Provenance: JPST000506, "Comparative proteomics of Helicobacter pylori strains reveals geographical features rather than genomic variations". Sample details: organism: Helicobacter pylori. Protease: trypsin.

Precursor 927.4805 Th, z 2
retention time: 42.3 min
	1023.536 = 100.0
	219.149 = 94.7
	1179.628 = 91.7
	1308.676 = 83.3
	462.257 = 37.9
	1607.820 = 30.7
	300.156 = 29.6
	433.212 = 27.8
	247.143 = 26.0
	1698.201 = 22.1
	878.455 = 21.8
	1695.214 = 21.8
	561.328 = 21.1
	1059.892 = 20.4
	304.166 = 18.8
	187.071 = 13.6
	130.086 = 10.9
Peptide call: FVGEIEGVSFIDVSVEK
Estimated confidence: 0.99
Alternatives: none
Precursor mass error: +0.3 ppm
Share of listed intensity explained: 87%
Bonds covered: 8 of 16
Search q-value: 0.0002
Source protein: COP-associated protein (copP, Q48271)
Species: Helicobacter pylori
Stretches of unproven order: F1-V2, G7-V8, S9-D12, S14-K17
Assigned peaks: 1023.536: y9, 219.149: a2, 1179.628: y11, 1308.676: y12, 462.257: y4, 1607.820: y15, 300.156: int(GEI), 433.212: b4, 247.143: b2, 561.328: y5, 304.166: b3, 187.071: int(GE), 130.086: y1-NH3